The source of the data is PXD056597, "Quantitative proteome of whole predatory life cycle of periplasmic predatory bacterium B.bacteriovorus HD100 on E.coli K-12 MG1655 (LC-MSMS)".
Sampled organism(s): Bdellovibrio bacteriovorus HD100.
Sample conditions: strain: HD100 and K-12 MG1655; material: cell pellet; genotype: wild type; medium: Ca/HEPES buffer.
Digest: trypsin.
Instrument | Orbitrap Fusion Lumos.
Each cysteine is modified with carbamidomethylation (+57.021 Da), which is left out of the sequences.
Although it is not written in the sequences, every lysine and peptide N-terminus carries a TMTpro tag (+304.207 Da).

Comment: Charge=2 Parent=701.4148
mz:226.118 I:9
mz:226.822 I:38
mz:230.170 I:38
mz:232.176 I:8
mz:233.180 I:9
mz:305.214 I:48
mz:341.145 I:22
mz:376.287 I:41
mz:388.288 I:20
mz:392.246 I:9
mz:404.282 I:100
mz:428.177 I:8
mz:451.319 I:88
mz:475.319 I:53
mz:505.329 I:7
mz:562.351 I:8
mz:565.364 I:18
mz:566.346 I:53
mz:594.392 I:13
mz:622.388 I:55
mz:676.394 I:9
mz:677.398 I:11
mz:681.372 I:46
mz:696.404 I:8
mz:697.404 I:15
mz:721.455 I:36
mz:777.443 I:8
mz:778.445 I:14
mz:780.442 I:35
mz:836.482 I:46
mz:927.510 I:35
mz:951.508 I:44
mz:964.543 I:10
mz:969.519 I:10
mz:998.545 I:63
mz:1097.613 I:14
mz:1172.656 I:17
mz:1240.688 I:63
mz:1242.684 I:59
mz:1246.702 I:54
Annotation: 451.319 [y(1)]; 566.346 [y(2)]; 681.372 [y(3)]; 780.442 [y(4)]; 927.510 [y(5)]; 998.545 [y(6)]; 404.282 [b(1)]; 475.319 [b(2)]; 622.388 [b(3)]; 721.455 [b(4)]; 836.482 [b(5)]; 951.508 [b(6)]; 376.287 [a(1)]; 594.392 [a(3)]; 305.214 [intact tag]
Rank 1: VAFVDDK, almost certain, 99%
Molecular formula: C52[13C]14H106N10[15N]4O18
Monoisotopic mass: 1400.8161 Da
Mass error: -0.7 ppm
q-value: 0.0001
Species: Bdellovibrio bacteriovorus
Order taken from the database: none
Probable second peptide in the scan: SIGNTVSPQDVMNK [z=3] - 505.329 [b(2)]; 562.351 [b(3)]; 565.364 [y(2)]; 676.394 [b(4)]; 696.404 [y(3)]; 777.443 [b(5)]